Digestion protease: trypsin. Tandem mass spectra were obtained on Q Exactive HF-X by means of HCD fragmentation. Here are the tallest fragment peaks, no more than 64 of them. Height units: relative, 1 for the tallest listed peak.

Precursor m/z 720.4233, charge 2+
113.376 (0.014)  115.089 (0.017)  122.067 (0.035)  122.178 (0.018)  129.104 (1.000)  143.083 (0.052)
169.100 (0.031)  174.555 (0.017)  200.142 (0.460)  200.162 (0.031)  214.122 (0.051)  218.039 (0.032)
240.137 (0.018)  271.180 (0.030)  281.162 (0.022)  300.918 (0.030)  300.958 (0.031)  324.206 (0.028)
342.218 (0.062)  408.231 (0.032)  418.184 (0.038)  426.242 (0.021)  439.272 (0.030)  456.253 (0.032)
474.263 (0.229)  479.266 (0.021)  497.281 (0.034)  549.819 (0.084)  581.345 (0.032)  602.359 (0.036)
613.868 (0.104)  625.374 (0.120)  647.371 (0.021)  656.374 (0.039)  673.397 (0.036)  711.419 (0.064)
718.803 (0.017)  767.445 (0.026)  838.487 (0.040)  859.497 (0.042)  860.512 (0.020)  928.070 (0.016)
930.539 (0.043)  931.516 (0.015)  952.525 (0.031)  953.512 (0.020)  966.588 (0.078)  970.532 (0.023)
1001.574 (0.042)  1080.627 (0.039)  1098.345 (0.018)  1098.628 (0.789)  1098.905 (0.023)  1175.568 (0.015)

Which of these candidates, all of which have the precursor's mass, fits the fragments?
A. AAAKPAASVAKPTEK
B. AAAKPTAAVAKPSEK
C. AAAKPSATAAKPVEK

The answer is AAAKPAASVAKPTEK, option A. The b and y ion matches total 18 for A, 9 for B and 9 for C.

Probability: 99%
Ion assignments: [(115.089, "a2"), (129.104, "y1-H2O"), (143.083, "b2"), (169.100, "int. PA"), (200.142, "int. AK"), (214.122, "b3"), (240.137, "int. PAA"), (271.180, "int. AAK"), (324.206, "b4-H2O"), (342.218, "b4"), (426.242, "int. PAASV"), (439.272, "b5"), (456.253, "y4-H2O"), (474.263, "y4"), (497.281, "int. PAASVA"), (549.819, "y11²⁺"), (581.345, "b7"), (602.359, "y5"), (613.868, "y12²⁺"), (647.371, "b14²⁺"), (656.374, "y6-NH3"), (673.397, "y6"), (711.419, "precursor-H2O²⁺"), (767.445, "b9"), (838.487, "b10"), (859.497, "y8"), (930.539, "y9"), (966.588, "b11"), (1001.574, "y10"), (1080.627, "y11-H2O"), (1098.628, "y11")]